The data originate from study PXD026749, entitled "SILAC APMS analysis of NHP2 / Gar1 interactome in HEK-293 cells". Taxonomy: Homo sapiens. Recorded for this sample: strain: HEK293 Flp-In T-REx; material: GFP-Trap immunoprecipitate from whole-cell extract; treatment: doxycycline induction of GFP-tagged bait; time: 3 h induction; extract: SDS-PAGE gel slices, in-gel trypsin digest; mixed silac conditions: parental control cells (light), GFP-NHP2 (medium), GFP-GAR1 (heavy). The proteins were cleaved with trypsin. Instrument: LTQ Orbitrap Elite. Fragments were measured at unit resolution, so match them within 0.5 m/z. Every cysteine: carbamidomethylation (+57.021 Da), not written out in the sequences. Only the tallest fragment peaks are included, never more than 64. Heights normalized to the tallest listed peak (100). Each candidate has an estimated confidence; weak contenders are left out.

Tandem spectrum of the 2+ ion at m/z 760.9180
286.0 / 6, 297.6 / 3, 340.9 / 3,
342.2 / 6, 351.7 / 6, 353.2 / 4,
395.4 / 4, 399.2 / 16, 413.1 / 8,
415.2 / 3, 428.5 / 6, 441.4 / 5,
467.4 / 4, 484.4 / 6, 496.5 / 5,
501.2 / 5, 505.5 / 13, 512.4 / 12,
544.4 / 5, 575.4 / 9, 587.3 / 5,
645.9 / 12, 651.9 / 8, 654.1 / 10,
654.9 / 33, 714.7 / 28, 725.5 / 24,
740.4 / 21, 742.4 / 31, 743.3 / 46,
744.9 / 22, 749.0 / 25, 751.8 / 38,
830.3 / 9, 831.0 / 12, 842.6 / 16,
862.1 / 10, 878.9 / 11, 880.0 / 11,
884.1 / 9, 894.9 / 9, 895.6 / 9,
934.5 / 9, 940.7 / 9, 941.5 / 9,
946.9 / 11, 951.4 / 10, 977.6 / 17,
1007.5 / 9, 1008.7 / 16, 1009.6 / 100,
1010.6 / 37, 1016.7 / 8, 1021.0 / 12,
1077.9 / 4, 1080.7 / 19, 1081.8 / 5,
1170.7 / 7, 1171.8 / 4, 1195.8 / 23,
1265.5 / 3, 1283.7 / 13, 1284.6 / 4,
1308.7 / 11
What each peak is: 441.4 -> b4; 484.4 -> a5; 505.5 -> y10(2+); 512.4 -> b5; 645.9 -> y13-H2O(2+); 654.9 -> y13(2+); 751.8 -> p-H2O(2+); 1009.6 -> y10; 1010.6 -> y10 iso1; 1080.7 -> y11; 1081.8 -> y11 iso1; 1170.7 -> b12; 1171.8 -> b12 iso1; 1195.8 -> y12; 1283.7 -> b13; 1284.6 -> b13 iso1; 1308.7 -> y13
Leading candidate: VLLDAPCSGTGVISK[+4.0251], probability 85%
Modified residues: a SILAC label on K15; Calculated monoisotopic mass: 1519.8218 Da; Explained intensity: 39%; Bond coverage: 6 of 14; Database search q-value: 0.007; Protein match: 28S rRNA (cytosine(4447)-C(5))-methyltransferase (NOP2, P46087); Location: 457-471; Observed mass: 1519.821 Da